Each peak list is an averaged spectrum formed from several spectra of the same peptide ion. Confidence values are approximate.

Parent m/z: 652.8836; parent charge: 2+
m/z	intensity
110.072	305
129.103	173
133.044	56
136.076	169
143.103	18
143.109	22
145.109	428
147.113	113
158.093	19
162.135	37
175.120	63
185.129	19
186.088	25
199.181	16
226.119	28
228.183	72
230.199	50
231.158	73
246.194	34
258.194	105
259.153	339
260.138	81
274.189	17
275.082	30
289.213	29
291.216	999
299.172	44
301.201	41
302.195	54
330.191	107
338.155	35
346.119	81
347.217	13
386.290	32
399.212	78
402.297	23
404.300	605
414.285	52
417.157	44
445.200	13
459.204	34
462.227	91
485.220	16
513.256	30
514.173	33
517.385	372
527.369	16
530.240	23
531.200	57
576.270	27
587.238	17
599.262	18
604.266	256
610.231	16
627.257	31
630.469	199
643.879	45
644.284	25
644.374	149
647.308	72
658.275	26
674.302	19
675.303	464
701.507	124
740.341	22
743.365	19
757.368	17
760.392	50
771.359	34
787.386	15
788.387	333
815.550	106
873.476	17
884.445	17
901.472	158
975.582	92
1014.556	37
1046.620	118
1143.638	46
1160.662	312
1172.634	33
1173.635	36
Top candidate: [+144.1021]-NAC[+57.0215]NALLLK[+144.1021]
Estimated probability: 99%
Mods: an iTRAQ 4-plex tag on the N-terminus, carbamidomethylation on C3 and an iTRAQ 4-plex tag on K9 | Molecular formula: C51[13C]6H101N15[15N]2O15S | Calculated mass: 1303.7526 Da | Intensity explained: 71% | Backbone bonds with an ion: 8 of 8 | Source protein: Enolase (ENO, Q8IJN7)
Assignments:
immonium C(cam) 133.044
whole tag 145.109
internal NA-CO 158.093
internal AL 185.129
internal NA 186.088
a1 231.158
b1 259.153
y1-NH3 274.189
internal C[+57.0215]N 275.082
y1 291.216
internal NAL 299.172
a2 302.195
b2 330.191
internal AC[+57.0215]N 346.119
y2-H2O 386.290
y2 404.300
internal AC[+57.0215]NA 417.157
internal C[+57.0215]NAL 459.204
a3 462.227
y3 517.385
a4 576.270
b4-NH3 587.238
b4 604.266
y4 630.469
precursor-H2O++ 643.879
precursor-NH3++ 644.374
a5 647.308
b5-NH3 658.275
b5 675.303
y5 701.507
a6 760.392
b6-NH3 771.359
b6 788.387
y6 815.550
a7 873.476
b7-NH3 884.445
b7 901.472
y7 975.582
b8 1014.556
y8 1046.620

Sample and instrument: The sample was obtained from Plasmodium falciparum. Dissociation method: HCD.